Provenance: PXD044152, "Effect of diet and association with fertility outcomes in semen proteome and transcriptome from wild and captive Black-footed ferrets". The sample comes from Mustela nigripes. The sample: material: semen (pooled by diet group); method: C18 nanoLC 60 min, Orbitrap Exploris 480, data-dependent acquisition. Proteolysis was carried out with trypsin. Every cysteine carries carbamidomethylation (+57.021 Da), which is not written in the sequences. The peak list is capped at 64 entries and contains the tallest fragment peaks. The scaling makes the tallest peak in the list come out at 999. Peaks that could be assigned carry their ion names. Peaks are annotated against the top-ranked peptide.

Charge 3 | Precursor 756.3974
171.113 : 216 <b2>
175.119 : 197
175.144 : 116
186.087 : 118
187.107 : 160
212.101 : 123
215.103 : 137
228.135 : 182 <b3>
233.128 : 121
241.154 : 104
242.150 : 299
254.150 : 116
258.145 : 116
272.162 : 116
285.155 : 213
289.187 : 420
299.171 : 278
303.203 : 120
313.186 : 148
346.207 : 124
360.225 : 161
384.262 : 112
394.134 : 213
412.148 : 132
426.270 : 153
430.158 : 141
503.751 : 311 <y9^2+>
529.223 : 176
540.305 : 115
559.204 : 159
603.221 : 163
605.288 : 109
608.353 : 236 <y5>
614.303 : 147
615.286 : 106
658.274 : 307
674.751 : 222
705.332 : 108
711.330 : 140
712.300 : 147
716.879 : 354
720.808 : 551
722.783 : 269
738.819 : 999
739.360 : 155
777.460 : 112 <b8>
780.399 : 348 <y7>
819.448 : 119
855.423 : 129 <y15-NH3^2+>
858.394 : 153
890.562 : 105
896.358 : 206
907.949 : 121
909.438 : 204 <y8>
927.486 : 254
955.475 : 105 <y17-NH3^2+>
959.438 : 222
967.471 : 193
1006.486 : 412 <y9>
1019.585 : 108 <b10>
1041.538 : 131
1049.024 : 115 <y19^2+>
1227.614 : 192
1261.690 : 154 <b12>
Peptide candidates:
- AVGLISHVLEQNPEGDAAYRK (0.90)
Modified residues: none; Elemental formula: C99H159N29O32; Theoretical neutral mass: 2266.1706 Da; Explained intensity: 21%; Bond coverage: 8 of 20; Order not shown by the fragments: A1-V2, L4-V8, L9-E10, Q11-N12, G15-D16, A17-K21